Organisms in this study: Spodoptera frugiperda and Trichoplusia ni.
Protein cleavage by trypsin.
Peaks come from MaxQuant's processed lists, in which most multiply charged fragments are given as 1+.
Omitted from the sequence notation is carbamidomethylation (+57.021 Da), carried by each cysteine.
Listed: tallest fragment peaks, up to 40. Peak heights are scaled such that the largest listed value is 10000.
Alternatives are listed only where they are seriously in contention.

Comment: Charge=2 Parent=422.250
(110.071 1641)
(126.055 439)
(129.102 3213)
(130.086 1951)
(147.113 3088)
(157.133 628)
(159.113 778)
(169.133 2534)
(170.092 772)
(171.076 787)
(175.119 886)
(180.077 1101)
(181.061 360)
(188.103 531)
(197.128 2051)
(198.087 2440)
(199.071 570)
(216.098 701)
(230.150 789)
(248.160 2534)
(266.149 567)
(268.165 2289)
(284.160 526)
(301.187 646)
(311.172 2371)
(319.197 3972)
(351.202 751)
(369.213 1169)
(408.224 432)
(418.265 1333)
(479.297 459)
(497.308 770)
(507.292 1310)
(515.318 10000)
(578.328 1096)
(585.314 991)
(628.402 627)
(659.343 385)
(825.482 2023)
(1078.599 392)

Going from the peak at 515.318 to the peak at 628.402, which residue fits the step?
The spacing of 113.084 matches leucine or isoleucine (L/I), whose residue mass is 113.084.

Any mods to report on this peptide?
Negative.

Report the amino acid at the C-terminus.
It is lysine (K).

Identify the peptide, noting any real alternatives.
QSIPVATK (confidence 99%)

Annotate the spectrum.
515.318 y5
319.197 y3
129.102 y1-H2O
147.113 y1
169.133 int. PV-CO
248.160 y2
198.087 b2-H2O
311.172 b3-H2O
268.165 int. PVA
197.128 int. PV
130.086 y1-NH3
418.265 y4
507.292 b5-H2O
369.213 int. PVAT
578.328 b6-H2O
230.150 y2-H2O
497.308 y5-H2O
216.098 b2
301.187 a3
628.402 y6
199.071 b2-NH3
188.103 a2
408.224 b4-H2O

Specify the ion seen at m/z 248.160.
Ion: y2. m/z: 248.160. Corresponds to the last 2 residues (TK), charge 1+.

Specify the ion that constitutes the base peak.
m/z 515.318 is assigned as y5, that is, the last 5 residues (PVATK), charge 1+.